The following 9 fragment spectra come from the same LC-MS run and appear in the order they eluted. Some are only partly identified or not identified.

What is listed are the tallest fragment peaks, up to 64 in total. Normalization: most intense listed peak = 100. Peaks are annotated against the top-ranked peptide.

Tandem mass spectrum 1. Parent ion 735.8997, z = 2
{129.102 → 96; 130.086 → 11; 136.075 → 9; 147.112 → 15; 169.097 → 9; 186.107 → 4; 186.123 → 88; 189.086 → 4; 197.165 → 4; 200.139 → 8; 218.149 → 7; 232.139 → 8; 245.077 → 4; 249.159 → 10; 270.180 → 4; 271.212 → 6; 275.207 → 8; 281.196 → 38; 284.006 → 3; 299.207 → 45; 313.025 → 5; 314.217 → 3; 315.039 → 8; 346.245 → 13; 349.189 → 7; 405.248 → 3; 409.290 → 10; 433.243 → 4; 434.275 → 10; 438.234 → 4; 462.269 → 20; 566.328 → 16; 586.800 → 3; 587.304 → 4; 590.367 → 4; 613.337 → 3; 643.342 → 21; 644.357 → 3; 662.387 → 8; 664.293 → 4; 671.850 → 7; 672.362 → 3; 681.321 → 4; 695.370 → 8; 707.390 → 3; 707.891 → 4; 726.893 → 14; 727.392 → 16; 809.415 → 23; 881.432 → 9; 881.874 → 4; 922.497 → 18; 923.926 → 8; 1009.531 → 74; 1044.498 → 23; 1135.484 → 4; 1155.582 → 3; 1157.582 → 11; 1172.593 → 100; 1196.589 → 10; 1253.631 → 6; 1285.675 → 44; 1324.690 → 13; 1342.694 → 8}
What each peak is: none made
Likeliest peptide: unassigned

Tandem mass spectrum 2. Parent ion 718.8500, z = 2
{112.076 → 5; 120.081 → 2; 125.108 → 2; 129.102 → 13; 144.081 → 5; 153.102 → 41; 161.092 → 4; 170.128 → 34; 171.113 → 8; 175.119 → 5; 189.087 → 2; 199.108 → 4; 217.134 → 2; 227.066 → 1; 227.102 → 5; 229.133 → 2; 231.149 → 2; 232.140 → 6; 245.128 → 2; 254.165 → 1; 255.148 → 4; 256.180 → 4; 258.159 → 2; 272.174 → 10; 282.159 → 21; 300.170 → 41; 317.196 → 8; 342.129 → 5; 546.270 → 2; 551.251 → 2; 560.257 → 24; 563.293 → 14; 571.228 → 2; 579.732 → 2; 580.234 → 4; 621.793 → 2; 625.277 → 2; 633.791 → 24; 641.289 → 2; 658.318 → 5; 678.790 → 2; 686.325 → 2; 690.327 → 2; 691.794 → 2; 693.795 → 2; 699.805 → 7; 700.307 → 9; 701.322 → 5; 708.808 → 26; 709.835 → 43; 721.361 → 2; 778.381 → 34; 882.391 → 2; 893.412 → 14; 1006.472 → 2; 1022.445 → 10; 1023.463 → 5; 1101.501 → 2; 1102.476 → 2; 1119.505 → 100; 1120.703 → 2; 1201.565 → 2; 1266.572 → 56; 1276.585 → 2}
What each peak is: 120.081: Imm-F | 171.113: b1 | 175.119: y1 | 199.108: int(PE-CO) | 217.134: int(FP-CO) | 227.102: int(PE) | 245.128: int(FP) | 300.170: b2-H2O | 342.129: int(PED) | 546.270: y5-NH3 | 551.251: y11-H2O++ | 560.257: y11++ | 563.293: y5 | 625.277: y12-NH3++ | 633.791: y12++ | 641.289: b5-H2O | 709.835: precursor-H2O++ | 721.361: y7 | 778.381: y8 | 893.412: y9 | 1022.445: y10 | 1101.501: y11-H2O | 1102.476: y11-NH3 | 1119.505: y11 | 1266.572: y12
Likeliest peptide: (ac)-KFPEDGSAPYGAR
P(correct): 0.90
Other possibilities: nothing close
Calculated monoisotopic mass: 1435.6732 Da; Protein's organism: Homo sapiens; Stretches of unproven order: S7-A8, P9-A12

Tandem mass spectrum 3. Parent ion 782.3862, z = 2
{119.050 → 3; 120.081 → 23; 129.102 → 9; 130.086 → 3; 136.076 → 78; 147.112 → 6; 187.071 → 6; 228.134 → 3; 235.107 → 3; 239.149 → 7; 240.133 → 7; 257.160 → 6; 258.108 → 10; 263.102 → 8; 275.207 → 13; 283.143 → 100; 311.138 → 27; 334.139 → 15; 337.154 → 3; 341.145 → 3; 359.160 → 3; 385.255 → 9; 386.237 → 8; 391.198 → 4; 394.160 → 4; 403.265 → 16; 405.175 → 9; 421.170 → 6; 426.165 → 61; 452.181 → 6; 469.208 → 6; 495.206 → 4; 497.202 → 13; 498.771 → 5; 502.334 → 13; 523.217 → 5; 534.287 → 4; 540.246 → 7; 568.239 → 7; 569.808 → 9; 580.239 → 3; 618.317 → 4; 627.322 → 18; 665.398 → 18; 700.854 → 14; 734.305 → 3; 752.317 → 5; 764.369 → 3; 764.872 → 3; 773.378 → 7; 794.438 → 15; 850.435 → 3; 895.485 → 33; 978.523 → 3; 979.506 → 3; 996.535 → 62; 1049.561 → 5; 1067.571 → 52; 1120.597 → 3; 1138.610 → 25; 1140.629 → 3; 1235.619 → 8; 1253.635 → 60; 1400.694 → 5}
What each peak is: 120.081: Imm-F | 129.102: y1-H2O | 130.086: y1-NH3 | 136.076: Imm-Y | 147.112: y1 | 187.071: int(DA) | 228.134: int(VQ) | 235.107: int(FD-CO) | 257.160: int(QK) | 258.108: int(DAA) | 263.102: int(FD) | 275.207: y2 | 283.143: a2 | 311.138: b2 | 334.139: int(FDA) | 385.255: y3-H2O | 386.237: y3-NH3 | 391.198: int(YVQ) | 394.160: int(TEY) | 403.265: y3 | 405.175: int(FDAA) | 426.165: b3 | 469.208: a4 | 495.206: int(TTEY) | 497.202: b4 | 498.771: y8++ | 502.334: y4 | 534.287: y9++ | 540.246: a5 | 568.239: b5 | 569.808: y10++ | 618.317: y11-H2O++ | 627.322: y11++ | 665.398: y5 | 700.854: y12++ | 752.317: b7-H2O | 773.378: precursor-H2O++ | 794.438: y6 | 895.485: y7 | 978.523: y8-H2O | 979.506: y8-NH3 | 996.535: y8 | 1049.561: y9-H2O | 1067.571: y9 | 1120.597: y10-H2O | 1138.610: y10 | 1235.619: y11-H2O | 1253.635: y11 | 1400.694: y12
Likeliest peptide: YFDAATTEYVQKK
P(correct): 0.99
Other possibilities: nothing close
Calculated monoisotopic mass: 1562.7617 Da; Protein's organism: Homo sapiens; Stretches of unproven order: none

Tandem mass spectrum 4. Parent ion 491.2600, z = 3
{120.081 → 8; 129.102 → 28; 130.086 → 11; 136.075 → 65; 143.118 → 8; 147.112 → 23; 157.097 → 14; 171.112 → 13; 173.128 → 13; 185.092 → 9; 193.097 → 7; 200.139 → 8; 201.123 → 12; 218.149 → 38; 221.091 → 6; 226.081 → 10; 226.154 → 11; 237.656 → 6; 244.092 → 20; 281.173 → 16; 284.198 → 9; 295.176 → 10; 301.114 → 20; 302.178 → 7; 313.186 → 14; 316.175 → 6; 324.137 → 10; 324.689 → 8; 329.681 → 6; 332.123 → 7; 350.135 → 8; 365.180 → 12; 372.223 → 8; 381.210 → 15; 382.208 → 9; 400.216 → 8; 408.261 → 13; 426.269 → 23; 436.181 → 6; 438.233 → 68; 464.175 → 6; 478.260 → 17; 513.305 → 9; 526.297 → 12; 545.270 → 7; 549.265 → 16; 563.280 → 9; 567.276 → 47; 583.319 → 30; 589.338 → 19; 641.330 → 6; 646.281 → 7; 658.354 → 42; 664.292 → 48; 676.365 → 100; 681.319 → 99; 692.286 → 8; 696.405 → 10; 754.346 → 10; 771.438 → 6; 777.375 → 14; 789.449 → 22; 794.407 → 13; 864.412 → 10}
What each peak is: 129.102: y1-H2O | 130.086: y1-NH3 | 136.075: Imm-Y | 147.112: y1 | 193.097: int(GY-CO) | 200.139: y2-H2O | 201.123: y2-NH3 | 218.149: y2 | 221.091: int(GY) | 226.081: int(NE-H2O) | 244.092: int(NE) | 301.114: int(NEG) | 332.123: int(EGY-H2O) | 350.135: int(EGY) | 381.210: y3 | 438.233: y4 | 464.175: int(NEGY) | 549.265: y5-H2O | 567.276: y5 | 664.292: y6-NH3 | 681.319: y6 | 777.375: y7-NH3 | 794.407: y7 | 864.412: y8-NH3
Likeliest peptide: KGKIYSLNEGYAK via the M+1 peak
P(correct): 0.80
Other possibilities: KGKIYSLN(deam)EGYAK (0.05)
Protein's organism: Homo sapiens

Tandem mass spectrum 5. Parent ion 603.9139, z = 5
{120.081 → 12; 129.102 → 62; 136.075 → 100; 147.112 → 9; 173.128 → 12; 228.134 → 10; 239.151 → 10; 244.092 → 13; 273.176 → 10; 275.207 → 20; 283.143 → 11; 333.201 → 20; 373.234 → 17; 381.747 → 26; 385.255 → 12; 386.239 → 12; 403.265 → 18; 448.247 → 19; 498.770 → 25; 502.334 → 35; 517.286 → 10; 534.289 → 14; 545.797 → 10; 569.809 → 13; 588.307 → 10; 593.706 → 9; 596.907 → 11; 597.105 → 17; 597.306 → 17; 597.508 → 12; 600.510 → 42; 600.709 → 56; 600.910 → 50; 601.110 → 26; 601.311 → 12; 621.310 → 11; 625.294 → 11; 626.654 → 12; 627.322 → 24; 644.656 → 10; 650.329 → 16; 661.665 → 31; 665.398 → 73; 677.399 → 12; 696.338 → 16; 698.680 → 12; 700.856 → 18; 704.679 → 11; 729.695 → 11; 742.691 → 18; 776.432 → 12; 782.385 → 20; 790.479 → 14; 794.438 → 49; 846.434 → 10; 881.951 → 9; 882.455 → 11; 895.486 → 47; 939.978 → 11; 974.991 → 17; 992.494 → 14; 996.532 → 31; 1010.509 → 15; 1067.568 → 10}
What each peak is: 120.081: Imm-F | 129.102: y1-H2O | 136.075: Imm-Y | 147.112: y1 | 228.134: int(LN) | 244.092: int(NE) | 275.207: y2 | 333.201: y5++ | 385.255: y3-H2O | 386.239: y3-NH3 | 403.265: y3 | 448.247: y7++ | 498.770: y8++ | 502.334: y4 | 517.286: b9++ | 534.289: y9++ | 545.797: b10++ | 569.809: y10++ | 588.307: b15+++ | 600.510: precursor-NH3^5 | 600.709: precursor-NH3^5 M+1 | 600.910: precursor-NH3^5 M+2 | 601.110: precursor-NH3^5 M+3 | 626.654: b16+++ | 627.322: b11++ | 650.329: b17+++ | 661.665: y17+++ | 665.398: y5 | 677.399: b6 | 700.856: y12++ | 704.679: y18+++ | 742.691: y19+++ | 776.432: y6-H2O | 782.385: y13++ | 790.479: b7 | 794.438: y6 | 846.434: y14++ | 881.951: b15++ | 882.455: b15++ M+1 | 895.486: y7 | 974.991: b17++ | 996.532: y8 | 1010.509: b18++ | 1067.568: y9
Likeliest peptide: KGKIYSLNEGYAKYFDAATTEYVQKK
P(correct): 0.99
Other possibilities: nothing close
Calculated monoisotopic mass: 3014.5389 Da; Protein's organism: Homo sapiens; Stretches of unproven order: K1-S6

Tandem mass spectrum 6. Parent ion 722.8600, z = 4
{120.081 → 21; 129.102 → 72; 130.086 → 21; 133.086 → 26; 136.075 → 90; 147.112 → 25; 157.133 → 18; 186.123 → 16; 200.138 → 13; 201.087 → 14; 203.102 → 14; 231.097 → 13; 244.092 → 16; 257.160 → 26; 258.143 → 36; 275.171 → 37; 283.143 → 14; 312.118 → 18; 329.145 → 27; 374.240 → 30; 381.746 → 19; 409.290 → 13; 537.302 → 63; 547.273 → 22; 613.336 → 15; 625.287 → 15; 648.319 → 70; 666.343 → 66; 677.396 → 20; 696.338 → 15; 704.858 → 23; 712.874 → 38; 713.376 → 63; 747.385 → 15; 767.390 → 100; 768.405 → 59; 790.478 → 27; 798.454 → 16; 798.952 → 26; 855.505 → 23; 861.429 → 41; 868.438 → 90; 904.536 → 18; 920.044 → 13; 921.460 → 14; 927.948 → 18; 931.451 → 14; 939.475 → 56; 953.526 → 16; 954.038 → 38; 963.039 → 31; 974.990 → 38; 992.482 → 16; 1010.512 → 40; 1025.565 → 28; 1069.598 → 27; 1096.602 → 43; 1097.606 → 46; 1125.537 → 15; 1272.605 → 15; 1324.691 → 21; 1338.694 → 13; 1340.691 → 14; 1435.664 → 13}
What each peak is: 120.081: Imm-F | 129.102: y1-H2O | 130.086: y1-NH3 | 136.075: Imm-Y | 147.112: y1 | 186.123: b2 | 200.138: int(AK) | 203.102: int(TT) | 231.097: int(TE) | 244.092: int(NE) | 257.160: y2-H2O | 258.143: y2-NH3 | 275.171: y2 | 374.240: y3 | 409.290: b4-H2O | 537.302: y4 | 666.343: y5 | 677.396: b6 | 767.390: y6 | 790.478: b7 | 868.438: y7 | 921.460: y8-H2O | 927.948: y16++ | 939.475: y8 | 974.990: b17++ | 1010.512: y9 | 1125.537: y10 | 1272.605: y11 | 1324.691: b12 | 1435.664: y12
Likeliest peptide: KGKIYSLNEGYAKYFDAATTEYVQK via the M+1 peak
P(correct): 0.85
Other possibilities: nothing close
Calculated monoisotopic mass: 2886.4440 Da; Protein's organism: Homo sapiens; Stretches of unproven order: K1-G2, K3-S6, N8-E9, G10-A12

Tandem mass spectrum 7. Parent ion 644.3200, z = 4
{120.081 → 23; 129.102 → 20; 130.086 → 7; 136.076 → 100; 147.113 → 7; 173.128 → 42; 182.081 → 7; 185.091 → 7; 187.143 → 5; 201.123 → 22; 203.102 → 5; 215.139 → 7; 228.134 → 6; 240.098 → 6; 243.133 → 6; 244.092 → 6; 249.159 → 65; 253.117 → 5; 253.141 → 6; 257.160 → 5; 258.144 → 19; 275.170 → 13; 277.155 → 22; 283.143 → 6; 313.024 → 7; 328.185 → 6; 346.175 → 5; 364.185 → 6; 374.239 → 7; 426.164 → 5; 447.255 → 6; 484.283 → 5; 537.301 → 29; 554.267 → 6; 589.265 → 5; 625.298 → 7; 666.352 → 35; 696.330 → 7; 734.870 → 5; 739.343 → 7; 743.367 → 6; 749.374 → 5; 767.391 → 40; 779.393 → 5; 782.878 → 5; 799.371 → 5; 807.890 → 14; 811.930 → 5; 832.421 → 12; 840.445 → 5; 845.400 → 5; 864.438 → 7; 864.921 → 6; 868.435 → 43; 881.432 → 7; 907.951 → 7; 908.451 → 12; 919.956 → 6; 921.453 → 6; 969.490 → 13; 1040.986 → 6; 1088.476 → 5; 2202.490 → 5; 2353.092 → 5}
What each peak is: 120.081: Imm-F | 129.102: y1-H2O | 130.086: y1-NH3 | 136.076: Imm-Y | 147.113: y1 | 173.128: int(SL-CO) | 185.091: int(TT-H2O) | 201.123: int(SL) | 203.102: int(TT) | 228.134: int(LN) | 244.092: int(NE) | 249.159: a2 | 257.160: y2-H2O | 258.144: y2-NH3 | 275.170: y2 | 277.155: b2 | 346.175: b3-H2O | 364.185: b3 | 374.239: y3 | 426.164: int(YFD) | 537.301: y4 | 554.267: y10-H2O++ | 666.352: y5 | 749.374: y6-H2O | 767.391: y6 | 782.878: b13++ | 845.400: b15-NH3++ | 868.435: y7 | 921.453: y8-H2O | 1040.986: y18-NH3++
Likeliest peptide: IYSLNEGYAKYFDAATTEYVQK
P(correct): 0.90
Other possibilities: nothing close
Calculated monoisotopic mass: 2573.2326 Da; Protein's organism: Homo sapiens; Stretches of unproven order: I1-Y2, L4-D13

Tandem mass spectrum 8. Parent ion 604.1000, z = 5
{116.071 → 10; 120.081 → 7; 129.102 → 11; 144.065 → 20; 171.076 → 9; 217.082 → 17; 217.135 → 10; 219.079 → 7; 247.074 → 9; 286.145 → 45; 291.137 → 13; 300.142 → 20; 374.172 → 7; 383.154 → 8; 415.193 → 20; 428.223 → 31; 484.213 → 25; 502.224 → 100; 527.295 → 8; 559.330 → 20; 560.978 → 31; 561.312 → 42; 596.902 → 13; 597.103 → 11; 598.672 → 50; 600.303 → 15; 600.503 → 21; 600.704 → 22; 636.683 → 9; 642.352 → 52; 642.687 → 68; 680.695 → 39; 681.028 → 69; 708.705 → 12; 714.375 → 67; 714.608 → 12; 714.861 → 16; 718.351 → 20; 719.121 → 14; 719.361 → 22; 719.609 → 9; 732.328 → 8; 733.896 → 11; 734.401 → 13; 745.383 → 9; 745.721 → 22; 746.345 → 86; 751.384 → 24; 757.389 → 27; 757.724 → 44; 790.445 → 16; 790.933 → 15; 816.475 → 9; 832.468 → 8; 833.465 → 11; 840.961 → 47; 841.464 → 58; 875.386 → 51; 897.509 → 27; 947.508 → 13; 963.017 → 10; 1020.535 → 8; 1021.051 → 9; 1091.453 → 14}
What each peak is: 120.081: Imm-F | 129.102: y1-H2O | 374.172: b6++ | 527.295: y13+++ | 559.330: y5 | 560.978: y14+++ | 561.312: y14+++ M+1 | 598.672: y15+++ | 600.503: precursor-H2O^5 | 600.704: precursor-NH3^5 | 642.352: y16+++ | 642.687: y16+++ M+1 | 680.695: y17+++ | 681.028: y17+++ M+1 | 714.375: y18+++ | 733.896: y12++ | 734.401: y12++ M+1 | 757.389: y19+++ | 757.724: y19+++ M+1 | 790.445: y13++ | 816.475: y7 | 840.961: y14++ | 841.464: y14++ M+1 | 897.509: y15++ | 947.508: y8 | 963.017: y16++ | 1020.535: y17++
Likeliest peptide: (carb)-TDRSPFETDMLTLTRYVMEKGRQAK
P(correct): 0.90
Other possibilities: nothing close
Calculated monoisotopic mass: 3015.4906 Da; Protein's organism: Homo sapiens; Stretches of unproven order: T1-F6, T14-V17, E19-K20, G21-K25

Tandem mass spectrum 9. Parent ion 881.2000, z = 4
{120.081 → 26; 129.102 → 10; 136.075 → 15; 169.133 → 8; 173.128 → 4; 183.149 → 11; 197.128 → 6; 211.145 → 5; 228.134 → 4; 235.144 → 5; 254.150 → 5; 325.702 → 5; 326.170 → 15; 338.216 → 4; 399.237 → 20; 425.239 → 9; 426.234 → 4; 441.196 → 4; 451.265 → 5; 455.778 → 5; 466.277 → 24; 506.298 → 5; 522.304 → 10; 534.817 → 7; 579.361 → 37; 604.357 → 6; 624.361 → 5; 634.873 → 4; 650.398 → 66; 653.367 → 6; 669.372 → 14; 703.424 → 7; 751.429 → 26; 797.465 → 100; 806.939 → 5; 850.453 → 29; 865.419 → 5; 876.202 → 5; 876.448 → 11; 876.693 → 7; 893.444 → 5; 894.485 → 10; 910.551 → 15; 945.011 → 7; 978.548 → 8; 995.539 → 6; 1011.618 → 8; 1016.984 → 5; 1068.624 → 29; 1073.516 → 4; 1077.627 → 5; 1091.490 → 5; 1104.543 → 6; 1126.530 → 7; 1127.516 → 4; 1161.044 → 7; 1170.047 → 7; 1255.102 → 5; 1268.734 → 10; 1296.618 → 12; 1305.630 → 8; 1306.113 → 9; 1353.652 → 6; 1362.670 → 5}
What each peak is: 120.081: Imm-F | 129.102: y1-H2O | 136.075: Imm-Y | 183.149: int(PL-CO) | 211.145: int(PL) | 228.134: b2 | 325.702: y5++ | 326.170: int(DPL) | 399.237: y6++ | 441.196: int(DPLD) | 455.778: y7++ | 466.277: y3 | 506.298: y8++ | 534.817: y9++ | 579.361: y4 | 634.873: y11++ | 650.398: y5 | 797.465: y6 | 806.939: y14++ | 876.693: precursor-H2O++++ | 910.551: y7 | 1068.624: y9 | 1091.490: b9-NH3 | 1127.516: b20++ | 1268.734: y11
Likeliest peptide: (ac)-GKYVVC(cam)FDPLDGSSNIDC(cam)LASIGTIFAIYRK
P(correct): 0.90
Other possibilities: nothing close
Calculated monoisotopic mass: 3520.7371 Da; Protein's organism: Homo sapiens; Stretches of unproven order: G1-K2, Y3-D17, C18-A20, S21-I22, Y29-K31

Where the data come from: The sample under study is from Homo sapiens. Cleaved with trypsin. Spectra were acquired by HCD fragmentation.